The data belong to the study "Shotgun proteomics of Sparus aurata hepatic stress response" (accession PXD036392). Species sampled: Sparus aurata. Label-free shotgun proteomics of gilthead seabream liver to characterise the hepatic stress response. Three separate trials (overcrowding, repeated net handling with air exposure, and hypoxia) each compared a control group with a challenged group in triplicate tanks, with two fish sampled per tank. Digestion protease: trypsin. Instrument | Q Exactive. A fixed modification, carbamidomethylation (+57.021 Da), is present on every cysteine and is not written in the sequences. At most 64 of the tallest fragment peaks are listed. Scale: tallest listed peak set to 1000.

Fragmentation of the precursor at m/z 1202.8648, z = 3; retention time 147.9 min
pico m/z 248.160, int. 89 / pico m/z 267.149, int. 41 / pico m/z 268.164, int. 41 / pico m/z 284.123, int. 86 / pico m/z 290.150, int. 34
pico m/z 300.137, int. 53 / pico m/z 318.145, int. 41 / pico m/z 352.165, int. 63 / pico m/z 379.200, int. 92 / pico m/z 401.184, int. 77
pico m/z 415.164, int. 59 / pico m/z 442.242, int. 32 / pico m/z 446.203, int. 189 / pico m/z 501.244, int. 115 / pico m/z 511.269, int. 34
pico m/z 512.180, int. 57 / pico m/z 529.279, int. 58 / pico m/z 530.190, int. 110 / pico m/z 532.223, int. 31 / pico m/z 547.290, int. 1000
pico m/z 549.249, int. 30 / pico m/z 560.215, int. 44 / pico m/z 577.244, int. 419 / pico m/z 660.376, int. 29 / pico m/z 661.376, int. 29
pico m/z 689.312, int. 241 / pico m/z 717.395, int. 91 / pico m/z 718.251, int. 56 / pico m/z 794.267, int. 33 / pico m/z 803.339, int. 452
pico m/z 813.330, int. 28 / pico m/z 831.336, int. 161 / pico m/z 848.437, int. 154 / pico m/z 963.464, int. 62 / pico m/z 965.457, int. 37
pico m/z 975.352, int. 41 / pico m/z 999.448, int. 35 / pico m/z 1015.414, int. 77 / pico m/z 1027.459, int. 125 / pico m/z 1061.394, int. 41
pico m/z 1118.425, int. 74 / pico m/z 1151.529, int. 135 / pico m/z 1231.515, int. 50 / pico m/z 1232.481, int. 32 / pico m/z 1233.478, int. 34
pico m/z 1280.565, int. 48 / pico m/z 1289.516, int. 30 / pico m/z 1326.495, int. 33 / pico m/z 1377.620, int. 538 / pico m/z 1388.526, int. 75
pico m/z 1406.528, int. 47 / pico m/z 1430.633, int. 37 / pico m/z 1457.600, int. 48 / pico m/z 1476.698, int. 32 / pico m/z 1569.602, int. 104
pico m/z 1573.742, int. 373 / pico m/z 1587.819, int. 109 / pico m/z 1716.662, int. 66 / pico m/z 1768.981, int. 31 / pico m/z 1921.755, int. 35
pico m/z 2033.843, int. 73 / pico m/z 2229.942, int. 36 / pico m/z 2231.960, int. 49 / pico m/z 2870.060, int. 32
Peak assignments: y2 248.160, GLP internal 268.164, PEG internal 284.123, a3 290.150, b3-H2O 300.137, b3 318.145, FFG internal 352.165, y3 379.200, PAMT internal 401.184, PEGM internal 415.164, b4 446.203, y5-H2O 529.279, PEGMD internal 530.190, y5 547.290, a5 549.249, b5-NH3 560.215, b5 577.244, y6 660.376, y13++ 689.312, y7 717.395, b7 803.339, y8 848.437, y9 963.464, b9 1015.414, y11 1151.529, b11 1232.481, b11 M+1 1233.478, y12 1280.565, y13 1377.620, b13-H2O 1388.526, b13 1406.528, y14 1476.698, b14 1569.602, y15 1573.742, b15 1716.662, b18 2033.843, b20 2229.942
Shortlist: {"PGYQMPEPDGCSSYFFGLPVPEGMDMGIPAMTK": "99%"}
Modifications: only the fixed ones
Molecular formula: C160H236N36O49S5
Monoisotopic mass: 3605.5685 Da
Precursor error: +1.1 ppm
Matched intensity: 78%
Bonds covered: 21 of 32
Protein: Group XIIB secretory phospholipase A2-like protein (PLA2G12B, A0A023I9C8)
Location: 96-128
Order taken from the database: P1-Y3, P6-E7, P8-D9, G10-C11, F16-L18, G23-M24, P29-A30, T32-K33